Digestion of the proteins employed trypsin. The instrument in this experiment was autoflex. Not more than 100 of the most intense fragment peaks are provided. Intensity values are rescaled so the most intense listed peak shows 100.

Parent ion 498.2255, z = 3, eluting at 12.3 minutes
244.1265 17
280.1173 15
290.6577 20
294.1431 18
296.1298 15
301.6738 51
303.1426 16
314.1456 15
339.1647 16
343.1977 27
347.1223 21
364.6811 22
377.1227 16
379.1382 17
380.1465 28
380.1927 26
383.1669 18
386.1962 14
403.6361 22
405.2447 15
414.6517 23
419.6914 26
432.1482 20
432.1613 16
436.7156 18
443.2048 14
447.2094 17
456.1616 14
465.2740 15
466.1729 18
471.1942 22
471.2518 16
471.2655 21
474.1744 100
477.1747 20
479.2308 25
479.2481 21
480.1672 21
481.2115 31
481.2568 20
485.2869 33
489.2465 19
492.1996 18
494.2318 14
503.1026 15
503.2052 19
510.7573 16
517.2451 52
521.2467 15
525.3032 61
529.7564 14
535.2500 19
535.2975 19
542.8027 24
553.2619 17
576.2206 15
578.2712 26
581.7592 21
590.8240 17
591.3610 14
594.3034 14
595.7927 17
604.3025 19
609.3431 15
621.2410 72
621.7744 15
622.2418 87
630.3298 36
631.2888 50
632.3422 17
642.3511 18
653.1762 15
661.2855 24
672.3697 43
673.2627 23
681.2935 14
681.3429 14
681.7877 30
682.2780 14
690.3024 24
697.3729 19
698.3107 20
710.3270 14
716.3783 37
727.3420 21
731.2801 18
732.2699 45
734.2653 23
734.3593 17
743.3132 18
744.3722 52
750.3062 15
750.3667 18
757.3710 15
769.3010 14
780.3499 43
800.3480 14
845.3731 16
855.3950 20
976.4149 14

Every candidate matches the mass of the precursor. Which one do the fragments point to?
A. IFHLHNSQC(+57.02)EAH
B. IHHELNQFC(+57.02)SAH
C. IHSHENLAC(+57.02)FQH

IHHELNQFC(+57.02)SAH, listed as B. For the b and y ions, the match counts are 3 for A, 10 for B and 2 for C.

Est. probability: 0.99
Fragment assignments: y_3-H2O+ = 296.1298, y_3+ = 314.1456, HEL internal = 380.1927, b_7++ = 436.7156, y_4-H2O+ = 456.1616, FC(+57.02)SA internal = 466.1729, y_4+ = 474.1744, HELN internal = 494.2318, b_4+ = 517.2451, b_9-NH3++ = 581.7592, y_5+ = 621.2410, y_10++ = 621.7744, b_5+ = 630.3298, y_11-H2O++ = 681.2935, y_11-NH3++ = 681.7877, y_11++ = 690.3024, a_6+ = 716.3783, b_6-NH3+ = 727.3420, y_6-H2O+ = 731.2801, y_6-NH3+ = 732.2699, b_6+ = 744.3722, b_7-NH3+ = 855.3950, y_8+ = 976.4149